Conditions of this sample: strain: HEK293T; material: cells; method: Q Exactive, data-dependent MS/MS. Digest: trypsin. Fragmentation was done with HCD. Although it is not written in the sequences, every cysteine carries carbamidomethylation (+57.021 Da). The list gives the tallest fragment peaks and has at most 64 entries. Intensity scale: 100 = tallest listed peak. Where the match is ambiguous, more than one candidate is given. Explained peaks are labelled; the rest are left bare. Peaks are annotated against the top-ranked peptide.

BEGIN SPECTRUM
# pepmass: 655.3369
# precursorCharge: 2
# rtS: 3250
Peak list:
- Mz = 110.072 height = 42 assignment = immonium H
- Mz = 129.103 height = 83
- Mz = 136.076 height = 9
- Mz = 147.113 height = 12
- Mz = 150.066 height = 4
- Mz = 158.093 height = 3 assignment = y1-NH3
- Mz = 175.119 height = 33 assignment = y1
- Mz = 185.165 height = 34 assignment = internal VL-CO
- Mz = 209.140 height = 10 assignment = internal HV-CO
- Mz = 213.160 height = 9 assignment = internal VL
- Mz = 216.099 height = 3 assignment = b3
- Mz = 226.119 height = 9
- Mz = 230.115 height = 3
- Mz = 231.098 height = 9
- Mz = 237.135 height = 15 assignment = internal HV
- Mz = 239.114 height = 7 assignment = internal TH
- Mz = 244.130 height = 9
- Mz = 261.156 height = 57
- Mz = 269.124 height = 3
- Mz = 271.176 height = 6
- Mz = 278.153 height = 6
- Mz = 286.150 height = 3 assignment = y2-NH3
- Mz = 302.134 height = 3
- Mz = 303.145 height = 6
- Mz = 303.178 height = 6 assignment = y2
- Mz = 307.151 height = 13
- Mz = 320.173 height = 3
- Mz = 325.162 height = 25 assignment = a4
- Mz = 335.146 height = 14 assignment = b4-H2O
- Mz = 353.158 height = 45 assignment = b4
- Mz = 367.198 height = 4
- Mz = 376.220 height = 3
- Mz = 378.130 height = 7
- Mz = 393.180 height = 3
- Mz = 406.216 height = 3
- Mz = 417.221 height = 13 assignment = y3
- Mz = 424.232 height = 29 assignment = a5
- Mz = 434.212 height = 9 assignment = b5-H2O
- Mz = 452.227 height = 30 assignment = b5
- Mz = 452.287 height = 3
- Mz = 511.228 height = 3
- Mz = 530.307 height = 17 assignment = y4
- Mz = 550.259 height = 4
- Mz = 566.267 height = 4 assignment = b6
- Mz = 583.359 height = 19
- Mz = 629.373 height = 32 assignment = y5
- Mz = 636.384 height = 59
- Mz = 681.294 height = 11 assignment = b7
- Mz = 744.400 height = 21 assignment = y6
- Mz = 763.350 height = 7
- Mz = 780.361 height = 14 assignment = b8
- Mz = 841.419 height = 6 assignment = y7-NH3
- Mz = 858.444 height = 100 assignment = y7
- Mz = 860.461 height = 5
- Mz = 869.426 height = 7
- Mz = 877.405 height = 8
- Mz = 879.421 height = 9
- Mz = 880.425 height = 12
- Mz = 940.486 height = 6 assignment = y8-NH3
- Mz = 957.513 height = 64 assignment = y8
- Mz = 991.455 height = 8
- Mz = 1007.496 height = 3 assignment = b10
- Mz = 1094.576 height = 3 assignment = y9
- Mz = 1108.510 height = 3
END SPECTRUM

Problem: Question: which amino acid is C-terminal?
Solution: Arginine, written R.

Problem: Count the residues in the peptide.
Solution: Peptide length = 12 residues.

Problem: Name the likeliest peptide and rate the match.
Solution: GGTHVNDVLNQR, probability 99%